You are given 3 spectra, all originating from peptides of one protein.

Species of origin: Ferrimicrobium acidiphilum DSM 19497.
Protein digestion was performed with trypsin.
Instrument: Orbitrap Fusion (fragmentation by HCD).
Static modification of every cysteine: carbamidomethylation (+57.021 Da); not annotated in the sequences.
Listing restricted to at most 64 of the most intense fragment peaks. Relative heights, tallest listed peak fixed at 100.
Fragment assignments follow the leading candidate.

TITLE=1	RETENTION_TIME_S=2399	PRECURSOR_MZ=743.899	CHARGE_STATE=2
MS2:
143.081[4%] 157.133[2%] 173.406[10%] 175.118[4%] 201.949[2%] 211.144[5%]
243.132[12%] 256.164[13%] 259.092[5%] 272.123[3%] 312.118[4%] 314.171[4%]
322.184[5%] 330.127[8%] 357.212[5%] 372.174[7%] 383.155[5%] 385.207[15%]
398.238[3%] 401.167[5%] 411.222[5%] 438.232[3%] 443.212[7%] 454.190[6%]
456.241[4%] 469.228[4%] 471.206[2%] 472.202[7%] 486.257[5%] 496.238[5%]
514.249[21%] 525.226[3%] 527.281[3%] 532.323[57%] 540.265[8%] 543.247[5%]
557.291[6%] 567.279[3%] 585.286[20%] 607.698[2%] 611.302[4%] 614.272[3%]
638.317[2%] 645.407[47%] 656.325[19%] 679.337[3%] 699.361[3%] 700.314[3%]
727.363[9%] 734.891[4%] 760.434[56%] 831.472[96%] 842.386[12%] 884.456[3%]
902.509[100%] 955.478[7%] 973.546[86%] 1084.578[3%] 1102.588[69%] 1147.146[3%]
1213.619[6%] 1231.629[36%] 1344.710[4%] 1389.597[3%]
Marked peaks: 175.118 [y1]; 322.184 [y2]; 532.323 [y4]; 645.407 [y5]; 760.434 [y6]; 831.472 [y7]; 902.509 [y8]; 973.546 [y9]; 1102.588 [y10]; 1231.629 [y11]; 1344.710 [y12]; 143.081 [b2]; 256.164 [b3]; 385.207 [b4]; 514.249 [b5]; 585.286 [b6]; 656.325 [b7]; 727.363 [b8]; 842.386 [b9]; 955.478 [b10]; 1084.578 [y10-H2O]; 1213.619 [y11-H2O]; 496.238 [b5-H2O]; 567.279 [b6-H2O]; 638.317 [b7-H2O]; 357.212 [a4]; 486.257 [a5]; 557.291 [a6]; 699.361 [a8]; 734.891 [parent-H2O^2+]; 211.144 [internal-LP]; 243.132 [internal-LE]; 259.092 [internal-EE]; 272.123 [internal-EAA]; 312.118 [internal-EEA-H2O]; 314.171 [internal-ALE]; 330.127 [internal-EEA]; 372.174 [internal-LEE]; 401.167 [internal-EEAA]; 443.212 [internal-ALEE]
Peptide matches:
#1 AALEEAAADLPLFR	0.99

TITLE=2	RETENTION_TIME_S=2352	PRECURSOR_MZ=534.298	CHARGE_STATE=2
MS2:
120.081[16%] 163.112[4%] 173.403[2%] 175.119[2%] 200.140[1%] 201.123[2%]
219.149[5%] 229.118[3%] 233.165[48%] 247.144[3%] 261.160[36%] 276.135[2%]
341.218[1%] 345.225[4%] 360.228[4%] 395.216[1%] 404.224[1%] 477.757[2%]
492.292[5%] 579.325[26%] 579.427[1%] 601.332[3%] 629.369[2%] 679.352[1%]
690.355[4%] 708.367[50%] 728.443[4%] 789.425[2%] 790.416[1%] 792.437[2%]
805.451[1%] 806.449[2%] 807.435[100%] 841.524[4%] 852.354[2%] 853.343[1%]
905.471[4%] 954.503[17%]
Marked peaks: 175.119 [y1]; 345.225 [y3]; 492.292 [y4]; 579.325 [y5]; 708.367 [y6]; 807.435 [y7]; 404.224 [y7^2+]; 954.503 [y8]; 477.757 [y8^2+]; 261.160 [b2]; 360.228 [b3]; 690.355 [y6-H2O]; 789.425 [y7-H2O]; 790.416 [y7-NH3]; 395.216 [y7-H2O^2+]; 233.165 [a2]; 201.123 [internal-VE-CO]; 219.149 [internal-FV-CO]; 229.118 [internal-VE]; 247.144 [internal-FV]; 120.081 [imm F]
Peptide matches:
#1 LFVESFGLR	0.99

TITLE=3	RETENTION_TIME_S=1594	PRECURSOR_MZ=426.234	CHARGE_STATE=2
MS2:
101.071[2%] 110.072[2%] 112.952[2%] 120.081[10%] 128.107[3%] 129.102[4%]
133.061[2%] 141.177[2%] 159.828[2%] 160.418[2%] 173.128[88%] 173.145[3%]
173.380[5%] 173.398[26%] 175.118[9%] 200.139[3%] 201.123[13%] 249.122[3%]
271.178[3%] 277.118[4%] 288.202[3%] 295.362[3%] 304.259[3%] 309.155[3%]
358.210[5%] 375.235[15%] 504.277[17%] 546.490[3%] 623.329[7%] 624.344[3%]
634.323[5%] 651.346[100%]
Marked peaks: 175.118 [y1]; 288.202 [y2]; 375.235 [y3]; 504.277 [y4]; 651.346 [y5]; 201.123 [b2]; 271.178 [y2-NH3]; 358.210 [y3-NH3]; 634.323 [y5-NH3]; 173.128 [a2]; 249.122 [internal-FE-CO]; 277.118 [internal-FE]; 120.081 [imm F]
Peptide matches:
#1 TVFESLR	0.99

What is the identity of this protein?
DNA polymerase I (polA, A0A0D8FRM4).

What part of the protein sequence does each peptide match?
AALEEAAADLPLFR (238-251), LFVESFGLR (283-291), TVFESLR (292-298).

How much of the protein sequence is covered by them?
Residue count: 30 covered of 887 total (3%).